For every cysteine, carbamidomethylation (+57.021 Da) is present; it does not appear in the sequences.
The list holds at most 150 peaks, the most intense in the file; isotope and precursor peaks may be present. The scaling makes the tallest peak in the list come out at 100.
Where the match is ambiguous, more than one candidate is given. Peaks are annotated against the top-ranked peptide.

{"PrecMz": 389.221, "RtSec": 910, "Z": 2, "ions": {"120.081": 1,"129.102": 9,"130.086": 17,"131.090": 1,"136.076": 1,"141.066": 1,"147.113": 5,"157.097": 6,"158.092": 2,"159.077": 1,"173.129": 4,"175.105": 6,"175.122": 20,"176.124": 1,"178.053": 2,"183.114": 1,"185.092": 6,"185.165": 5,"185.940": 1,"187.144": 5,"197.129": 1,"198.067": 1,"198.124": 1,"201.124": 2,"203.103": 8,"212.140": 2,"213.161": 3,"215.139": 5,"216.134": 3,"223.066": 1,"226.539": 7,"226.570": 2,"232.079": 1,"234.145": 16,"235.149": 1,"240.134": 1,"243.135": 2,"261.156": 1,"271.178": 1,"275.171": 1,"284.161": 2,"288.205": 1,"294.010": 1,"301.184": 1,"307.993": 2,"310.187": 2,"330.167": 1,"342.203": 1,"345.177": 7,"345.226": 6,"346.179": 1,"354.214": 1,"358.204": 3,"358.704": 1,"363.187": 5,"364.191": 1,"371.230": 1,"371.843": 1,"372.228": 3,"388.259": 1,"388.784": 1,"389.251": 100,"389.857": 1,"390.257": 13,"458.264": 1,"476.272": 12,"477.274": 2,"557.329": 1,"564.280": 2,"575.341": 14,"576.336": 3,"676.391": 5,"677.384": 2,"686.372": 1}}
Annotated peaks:
- 147.113: y1
- 234.145: y2
- 363.187: y3
- 476.272: y4
- 575.341: y5
- 676.391: y6
- 203.103: b2
- 129.102: y1-H2O
- 130.086: y1-NH3
- 216.134: y2-H2O
- 345.177: y3-H2O
- 458.264: y4-H2O
- 557.329: y5-H2O
- 185.092: b2-H2O
- 284.161: b3-H2O
- 175.105: a2
- 173.129: int. TV-CO
- 183.114: int. TV-H2O
- 185.165: int. VL-CO
- 201.124: int. TV
- 213.161: int. VL
- 215.139: int. LE-CO
- 243.135: int. LE
- 330.167: int. LES
- 342.203: int. VLE
- 131.090: y1-NH3 iso1
- 235.149: y2 iso1
- 346.179: y3-H2O iso1
- 364.191: y3 iso1
- 477.274: y4 iso1
Candidate: TTVLESK, probability 99%
Share of listed intensity explained: 41% | Bond coverage: 6 of 6 | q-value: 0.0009 | Measured neutral mass: 776.427 Da | Residues whose order the peaks leave open: none

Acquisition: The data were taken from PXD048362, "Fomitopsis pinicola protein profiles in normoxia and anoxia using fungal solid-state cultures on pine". The sample was taken from Fomitopsis pinicola. Enzyme: trypsin. The mass spectrometer used for acquisition was Orbitrap Exploris 480.